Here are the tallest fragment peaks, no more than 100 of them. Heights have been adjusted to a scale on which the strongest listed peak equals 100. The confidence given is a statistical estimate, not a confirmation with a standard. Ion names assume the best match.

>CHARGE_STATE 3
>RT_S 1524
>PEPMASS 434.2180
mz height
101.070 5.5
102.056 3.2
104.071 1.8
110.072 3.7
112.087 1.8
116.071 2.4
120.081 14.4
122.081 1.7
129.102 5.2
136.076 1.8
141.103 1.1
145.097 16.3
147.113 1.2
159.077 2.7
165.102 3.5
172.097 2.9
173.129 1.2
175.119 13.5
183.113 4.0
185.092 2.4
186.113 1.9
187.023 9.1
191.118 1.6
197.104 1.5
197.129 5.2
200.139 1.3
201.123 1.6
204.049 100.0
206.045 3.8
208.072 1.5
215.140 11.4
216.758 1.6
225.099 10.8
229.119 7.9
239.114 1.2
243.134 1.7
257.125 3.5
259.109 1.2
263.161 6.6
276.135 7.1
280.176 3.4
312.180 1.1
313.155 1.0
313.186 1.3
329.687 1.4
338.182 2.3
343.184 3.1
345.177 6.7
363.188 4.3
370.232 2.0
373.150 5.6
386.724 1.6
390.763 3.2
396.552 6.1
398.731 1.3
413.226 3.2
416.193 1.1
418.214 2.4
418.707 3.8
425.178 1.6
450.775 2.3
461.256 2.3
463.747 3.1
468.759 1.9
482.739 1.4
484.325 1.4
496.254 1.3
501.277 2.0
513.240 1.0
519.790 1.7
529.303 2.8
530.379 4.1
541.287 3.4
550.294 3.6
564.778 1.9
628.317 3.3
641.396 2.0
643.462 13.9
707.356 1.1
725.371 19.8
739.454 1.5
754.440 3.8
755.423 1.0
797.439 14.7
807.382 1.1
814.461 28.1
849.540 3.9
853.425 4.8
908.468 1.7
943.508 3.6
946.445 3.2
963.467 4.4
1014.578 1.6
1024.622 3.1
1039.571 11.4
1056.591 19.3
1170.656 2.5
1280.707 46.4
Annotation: {"175.119": "y1 +R", "312.180": "y2 +H", "413.226": "y3 +T", "541.287": "y4 +Q", "628.317": "y5 +S", "725.371": "y6 +P", "363.188": "y6(2+)", "853.425": "y7 +Q", "564.778": "y9(2+) +FQ", "707.356": "y6-H2O", "418.214": "y7-H2O(2+)", "418.707": "y7-NH3(2+)", "963.467": "y8-H2O", "482.739": "y8-NH3(2+)", "145.097": "a2", "101.070": "immonium Q", "110.072": "immonium H", "112.087": "immonium R-NH3", "120.081": "immonium F"}
Peptide call: TAFQQPSQTHR
Conf.: 0.99
Alternatives: none close
Chemical formula: C55H85N19O18
Theoretical neutral mass: 1299.6320 Da
Matched intensity: 20%
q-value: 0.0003
Source protein: Serine-rich coiled-coil domain-containing protein 2 (CCSER2, Q9H7U1)
Protein positions: 808-818
Protein's organism: Homo sapiens

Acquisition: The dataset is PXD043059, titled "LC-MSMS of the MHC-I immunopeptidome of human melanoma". The sample comes from Homo sapiens. Recorded for this sample: extract: MHC class I immunoprecipitated peptides. Measurement was carried out with no protease digestion. The peptides were measured on orbitrap.